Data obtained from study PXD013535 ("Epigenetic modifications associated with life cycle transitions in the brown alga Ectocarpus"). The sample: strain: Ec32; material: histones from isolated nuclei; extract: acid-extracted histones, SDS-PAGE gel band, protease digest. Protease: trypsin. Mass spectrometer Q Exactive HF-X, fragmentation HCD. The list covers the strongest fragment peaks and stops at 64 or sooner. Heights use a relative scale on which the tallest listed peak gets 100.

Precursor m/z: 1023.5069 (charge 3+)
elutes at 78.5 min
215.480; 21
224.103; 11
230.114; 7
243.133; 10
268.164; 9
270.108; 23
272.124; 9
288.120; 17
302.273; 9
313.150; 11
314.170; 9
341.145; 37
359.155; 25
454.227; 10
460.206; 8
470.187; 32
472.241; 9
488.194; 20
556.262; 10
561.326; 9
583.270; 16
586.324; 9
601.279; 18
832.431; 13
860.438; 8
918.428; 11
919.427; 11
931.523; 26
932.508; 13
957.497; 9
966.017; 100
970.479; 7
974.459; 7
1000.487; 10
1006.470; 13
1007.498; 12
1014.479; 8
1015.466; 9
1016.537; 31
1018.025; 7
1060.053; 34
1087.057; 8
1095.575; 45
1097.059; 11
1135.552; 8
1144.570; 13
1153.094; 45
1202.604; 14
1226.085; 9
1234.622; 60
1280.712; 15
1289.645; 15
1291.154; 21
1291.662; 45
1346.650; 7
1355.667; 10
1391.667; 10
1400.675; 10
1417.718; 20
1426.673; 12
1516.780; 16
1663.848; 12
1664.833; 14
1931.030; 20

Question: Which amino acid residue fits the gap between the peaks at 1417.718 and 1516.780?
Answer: A gap of 99.062 fits valine (V), residue mass 99.068.

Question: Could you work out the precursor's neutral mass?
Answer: 3067.499 Da [(m/z − 1.00728) × 3].

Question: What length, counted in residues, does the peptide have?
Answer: Its length is 29 residues.

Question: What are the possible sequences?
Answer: ESAAELYDASTPGLFVQSGVDVRDEATLK (firm)

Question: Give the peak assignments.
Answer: 230.114 = SAA internal | 243.133 = EL internal | 268.164 = PGL internal | 270.108 = b_3-H2O | 272.124 = AAE internal | 288.120 = b_3 | 314.170 = AEL internal | 341.145 = b_4-H2O | 359.155 = b_4 | 460.206 = a_5 | 470.187 = b_5-H2O | 488.194 = b_5 | 561.326 = y_5 | 583.270 = b_6-H2O | 601.279 = b_6 | 832.431 = y_15^2+ | 931.523 = y_8 | 957.497 = y_18-NH3^2+ | 966.017 = y_18^2+ | 1016.537 = y_19^2+ | 1060.053 = y_20^2+ | 1087.057 = y_21-NH3^2+ | 1095.575 = y_21^2+ | 1144.570 = y_22-NH3^2+ | 1153.094 = y_22^2+ | 1226.085 = y_23-NH3^2+ | 1234.622 = y_23^2+ | 1289.645 = y_12 | 1291.154 = y_24^2+ | 1291.662 = y_24^2+ isotope | 1355.667 = y_25^2+ | 1400.675 = y_13-NH3 | 1417.718 = y_13 | 1516.780 = y_14 | 1663.848 = y_15 | 1931.030 = y_18

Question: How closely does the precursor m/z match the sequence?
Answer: The calculated m/z is 1023.5068, so the error is +0.1 ppm.